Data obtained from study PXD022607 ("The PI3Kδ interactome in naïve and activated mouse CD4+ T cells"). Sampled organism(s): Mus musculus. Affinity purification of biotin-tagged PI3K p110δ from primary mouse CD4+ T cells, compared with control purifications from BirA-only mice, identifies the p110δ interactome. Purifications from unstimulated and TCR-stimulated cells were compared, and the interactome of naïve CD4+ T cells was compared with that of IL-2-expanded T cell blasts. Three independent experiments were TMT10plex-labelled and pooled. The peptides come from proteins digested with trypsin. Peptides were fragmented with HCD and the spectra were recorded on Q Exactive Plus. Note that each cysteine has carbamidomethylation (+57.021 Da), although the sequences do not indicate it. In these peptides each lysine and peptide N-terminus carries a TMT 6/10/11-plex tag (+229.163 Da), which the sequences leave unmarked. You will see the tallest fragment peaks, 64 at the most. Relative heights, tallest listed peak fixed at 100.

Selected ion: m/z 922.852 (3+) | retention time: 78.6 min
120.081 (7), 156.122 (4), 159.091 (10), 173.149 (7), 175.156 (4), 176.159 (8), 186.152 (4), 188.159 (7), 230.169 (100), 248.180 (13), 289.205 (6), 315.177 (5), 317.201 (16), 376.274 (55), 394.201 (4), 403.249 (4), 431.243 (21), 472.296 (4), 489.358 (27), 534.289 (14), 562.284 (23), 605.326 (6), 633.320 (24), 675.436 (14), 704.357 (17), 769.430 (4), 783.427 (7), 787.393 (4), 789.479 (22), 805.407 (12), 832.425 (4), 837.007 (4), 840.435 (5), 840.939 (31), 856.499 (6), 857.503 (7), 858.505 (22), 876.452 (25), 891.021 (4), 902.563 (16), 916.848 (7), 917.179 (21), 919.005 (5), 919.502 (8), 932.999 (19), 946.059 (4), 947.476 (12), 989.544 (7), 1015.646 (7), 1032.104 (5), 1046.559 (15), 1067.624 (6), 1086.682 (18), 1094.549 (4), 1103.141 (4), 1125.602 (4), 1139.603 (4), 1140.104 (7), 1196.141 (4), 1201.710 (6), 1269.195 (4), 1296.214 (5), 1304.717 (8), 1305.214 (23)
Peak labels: y_1 = 376.274, y_2 = 489.358, y_3 = 675.436, y_4 = 789.479, y_5 = 902.563, y_6 = 1015.646, y_7 = 1086.682, y_8 = 1201.710, y_10++ = 837.007, y_12++ = 946.059, y_14++ = 1032.104, y_15++ = 1067.624, y_16++ = 1103.141, b_1 = 317.201, b_2 = 431.243, b_3 = 562.284, b_4 = 633.320, b_5 = 704.357, b_6 = 805.407, b_8 = 947.476, b_9 = 1094.549, b_11++ = 783.427, b_12++ = 840.939, b_14++ = 932.999, b_15++ = 989.544, b_16++ = 1046.559, b_17++ = 1139.603, b_18++ = 1196.141, b_6-H2O = 787.393, b_12-NH3++ = 832.425, a_1 = 289.205, a_2 = 403.249, a_3 = 534.289, a_4 = 605.326, p-H2O+++ = 916.848, p-NH3+++ = 917.179, imm. F = 120.081, imm. W = 159.091, whole tag = 230.169, b_17++ M+1 = 1140.104
Candidate: SNMAATAAFNKDALLNWLK
Estimated confidence: firm, 99%
PTMs: only the fixed ones
Formula: C117[13C]12H207N28[15N]3O33S
Monoisotopic mass: 2765.5507 Da
Intensity explained: 76%
Cleavages seen: 17 of 18
Neutral mass: 2765.534 Da